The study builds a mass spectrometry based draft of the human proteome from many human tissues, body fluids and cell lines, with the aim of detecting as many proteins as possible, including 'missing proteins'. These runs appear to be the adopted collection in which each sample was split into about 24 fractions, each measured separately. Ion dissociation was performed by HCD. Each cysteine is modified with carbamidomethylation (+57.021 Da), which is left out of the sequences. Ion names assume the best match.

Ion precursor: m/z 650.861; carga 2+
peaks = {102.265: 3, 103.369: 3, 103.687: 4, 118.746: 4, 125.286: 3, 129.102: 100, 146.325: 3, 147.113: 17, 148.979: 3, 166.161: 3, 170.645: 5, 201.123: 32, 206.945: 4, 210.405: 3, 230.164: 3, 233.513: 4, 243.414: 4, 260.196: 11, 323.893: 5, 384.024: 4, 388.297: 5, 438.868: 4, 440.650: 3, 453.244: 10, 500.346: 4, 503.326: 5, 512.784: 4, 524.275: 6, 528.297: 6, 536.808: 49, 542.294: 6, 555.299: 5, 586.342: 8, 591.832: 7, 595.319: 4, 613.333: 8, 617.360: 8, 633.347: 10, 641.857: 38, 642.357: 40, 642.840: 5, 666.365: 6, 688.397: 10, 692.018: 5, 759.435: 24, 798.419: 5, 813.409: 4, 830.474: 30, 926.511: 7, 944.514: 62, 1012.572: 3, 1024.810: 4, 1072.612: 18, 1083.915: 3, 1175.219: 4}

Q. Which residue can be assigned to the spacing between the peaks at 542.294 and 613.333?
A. Between the peaks lies a gap of 71.039, matching alanine (A), for which the residue mass is 71.037.

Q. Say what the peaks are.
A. 129.102 -> y1-H2O, 147.113 -> y1, 201.123 -> a2, 260.196 -> y2, 453.244 -> b4-H2O, 528.297 -> y10-NH3 2+, 536.808 -> y10 2+, 542.294 -> b5, 586.342 -> y11 2+, 595.319 -> b6-H2O, 613.333 -> b6, 617.360 -> y5, 641.857 -> parent-H2O 2+, 642.357 -> parent-NH3 2+, 688.397 -> y6, 759.435 -> y7, 830.474 -> y8, 926.511 -> y9-H2O, 944.514 -> y9, 1072.612 -> y10

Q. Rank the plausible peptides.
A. EVKNAAANDKLK
Probability: 99%
Close rivals: n/a

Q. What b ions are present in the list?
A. b5 and b6.

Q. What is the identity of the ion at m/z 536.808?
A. m/z 536.808 is y10 2+: the last 10 residues (KNAAANDKLK), charge 2+.